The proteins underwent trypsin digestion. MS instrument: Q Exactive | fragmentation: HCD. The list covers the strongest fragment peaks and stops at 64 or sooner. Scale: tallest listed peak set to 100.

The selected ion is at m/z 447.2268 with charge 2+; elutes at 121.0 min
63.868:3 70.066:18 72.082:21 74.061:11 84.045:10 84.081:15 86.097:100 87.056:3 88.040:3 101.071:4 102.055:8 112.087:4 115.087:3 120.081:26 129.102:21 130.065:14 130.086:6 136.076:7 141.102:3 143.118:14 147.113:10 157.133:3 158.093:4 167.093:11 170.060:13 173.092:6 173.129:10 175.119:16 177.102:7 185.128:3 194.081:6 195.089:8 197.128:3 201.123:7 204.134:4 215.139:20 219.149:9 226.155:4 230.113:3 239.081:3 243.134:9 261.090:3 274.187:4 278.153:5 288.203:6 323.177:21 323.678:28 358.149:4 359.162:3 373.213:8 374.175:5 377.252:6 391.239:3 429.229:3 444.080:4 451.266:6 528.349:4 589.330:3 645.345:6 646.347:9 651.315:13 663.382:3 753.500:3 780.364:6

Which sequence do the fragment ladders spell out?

Precursor record: m/z 447.2268 | charge 2+ | neutral mass 892.439 Da.

Reading the y ions from the C-terminus, with water plus a proton (19.018) as the start:
y1 147.113: +128.095 = K
y2 278.153: +131.040 = M
y3 391.239: +113.086 = L/I
y5 651.315: +260.076 = a gap that fits E + M (order open)
y6 780.364: +129.049 = E
Gap from the last y ion to MH+: 113.08 = L/I

Reading the b ions from the N-terminus, with a proton (1.007) as the start:
b2 243.134: +242.127 = a gap that fits E + L/I, or K + N (order open)
b3 374.175: +131.041 = M

Across the two ladders, b 374.175 to the complement of y 391.239: 129.04 = E

The spectrum matches LEMELMK, whose calculated mass is 892.440 Da. The masses do not tell L from I, so that choice is not read from the ladders.

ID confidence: secure, 99%
Matched peaks:
imm. E-H2O 84.045
imm. K-NH3 84.081
imm. L/I 86.097
imm. E 102.055
y1-H2O 129.102
y1-NH3 130.086
y1 147.113
a2 215.139
b2 243.134
y2 278.153
b3 374.175
y3 391.239
y5 651.315
y6 780.364